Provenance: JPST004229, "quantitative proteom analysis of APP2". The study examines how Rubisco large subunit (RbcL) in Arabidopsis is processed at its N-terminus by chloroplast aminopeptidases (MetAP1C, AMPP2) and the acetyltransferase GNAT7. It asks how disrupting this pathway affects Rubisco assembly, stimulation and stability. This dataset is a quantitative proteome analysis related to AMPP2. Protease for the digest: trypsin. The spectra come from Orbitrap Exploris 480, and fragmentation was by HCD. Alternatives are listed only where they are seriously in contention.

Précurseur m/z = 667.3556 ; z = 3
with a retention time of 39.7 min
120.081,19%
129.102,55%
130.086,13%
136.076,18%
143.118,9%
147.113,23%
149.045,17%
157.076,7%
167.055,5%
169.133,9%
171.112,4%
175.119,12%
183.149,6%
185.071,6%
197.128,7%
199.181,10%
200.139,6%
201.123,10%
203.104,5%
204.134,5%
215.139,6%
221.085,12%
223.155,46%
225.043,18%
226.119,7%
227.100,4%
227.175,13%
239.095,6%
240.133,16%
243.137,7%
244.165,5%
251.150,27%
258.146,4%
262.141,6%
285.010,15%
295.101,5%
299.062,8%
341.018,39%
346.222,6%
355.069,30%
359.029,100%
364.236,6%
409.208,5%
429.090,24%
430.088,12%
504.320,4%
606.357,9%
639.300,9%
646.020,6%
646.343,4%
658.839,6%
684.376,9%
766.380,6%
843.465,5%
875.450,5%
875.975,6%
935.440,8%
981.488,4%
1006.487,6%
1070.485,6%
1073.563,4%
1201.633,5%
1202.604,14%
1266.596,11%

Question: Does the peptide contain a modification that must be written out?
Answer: Yes, it carries oxidation on M10.

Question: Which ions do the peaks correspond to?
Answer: 147.11: y1, 262.14: y2, 409.21: y3, 639.30: y5, 1070.49: y9, 1266.60: y11, 875.45: y15++, 251.15: b2, 364.24: b3, 606.36: b5, 129.10: y1-H2O, 130.09: y1-NH3, 1006.49: y9-CH4SO, 1202.60: y11-CH4SO, 843.47: y15-CH4SO++, 346.22: b3-H2O, 223.16: a2, 646.02: prec-CH4SO+++, 120.08: imm. F

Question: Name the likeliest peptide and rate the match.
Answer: HILLEKPVAM[+15.9949]NVTEFDK (confidence 99%)

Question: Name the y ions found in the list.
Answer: y1, y2, y3, y5, y9, y11 and y15.

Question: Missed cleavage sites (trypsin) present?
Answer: There are none.

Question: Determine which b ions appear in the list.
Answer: b2, b3 and b5.